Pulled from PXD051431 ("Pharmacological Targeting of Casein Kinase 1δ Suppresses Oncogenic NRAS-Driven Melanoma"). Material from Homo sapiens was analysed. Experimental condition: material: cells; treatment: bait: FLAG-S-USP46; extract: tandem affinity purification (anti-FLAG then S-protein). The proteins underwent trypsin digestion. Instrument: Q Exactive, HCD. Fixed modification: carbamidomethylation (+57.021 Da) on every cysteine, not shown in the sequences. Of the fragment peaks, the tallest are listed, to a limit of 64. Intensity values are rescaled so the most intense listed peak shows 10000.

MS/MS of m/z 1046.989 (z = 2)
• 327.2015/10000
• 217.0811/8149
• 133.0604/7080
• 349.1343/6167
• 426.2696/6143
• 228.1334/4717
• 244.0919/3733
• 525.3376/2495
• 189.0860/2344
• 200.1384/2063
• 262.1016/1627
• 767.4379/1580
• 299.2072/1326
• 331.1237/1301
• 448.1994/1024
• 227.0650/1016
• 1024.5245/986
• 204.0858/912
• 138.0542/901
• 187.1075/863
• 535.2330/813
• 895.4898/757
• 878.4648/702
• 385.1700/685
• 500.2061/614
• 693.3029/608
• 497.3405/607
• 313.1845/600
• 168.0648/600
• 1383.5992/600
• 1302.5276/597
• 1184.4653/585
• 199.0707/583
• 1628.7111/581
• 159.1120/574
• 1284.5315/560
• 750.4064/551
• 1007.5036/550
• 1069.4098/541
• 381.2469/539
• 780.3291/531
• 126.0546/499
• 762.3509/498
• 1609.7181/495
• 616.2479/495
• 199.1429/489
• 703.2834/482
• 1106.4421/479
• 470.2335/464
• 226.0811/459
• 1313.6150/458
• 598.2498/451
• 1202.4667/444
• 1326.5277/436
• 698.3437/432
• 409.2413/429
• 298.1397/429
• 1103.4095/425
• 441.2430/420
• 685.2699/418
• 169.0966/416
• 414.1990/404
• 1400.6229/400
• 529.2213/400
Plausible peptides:
  NLVVVNQQESSDSGTSVSEN 0.99
Elemental formula: C83H137N25O38; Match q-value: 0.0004; From protein: E3 ubiquitin-protein ligase Mdm2 (MDM2, Q00987); Position in protein: 106-125; Protein's organism: Homo sapiens; Observed mass: 2091.963 Da
Annotated peaks: 327.2015 (b3), 217.0811 (internal ES), 133.0604 (y1), 349.1343 (y3), 426.2696 (b4), 228.1334 (b2), 244.0919 (y2-H2O), 525.3376 (b5), 189.0860 (internal TS), 200.1384 (a2), 262.1016 (y2), 767.4379 (b7), 299.2072 (a3), 331.1237 (y3-H2O), 448.1994 (y4), 187.1075 (internal SV), 535.2330 (y5), 895.4898 (b8), 878.4648 (b8-NH3), 500.2061 (internal NQQE), 693.3029 (y7), 497.3405 (a5), 313.1845 (internal VVN), 199.0707 (internal ES-H2O), 159.1120 (internal SV-CO), 750.4064 (b7-NH3), 1007.5036 (b9-NH3), 780.3291 (y8), 199.1429 (internal VV), 470.2335 (internal VNQQ), 1326.5277 (y13), 409.2413 (b4-NH3), 441.2430 (internal VVNQ), 169.0966 (internal SV-H2O)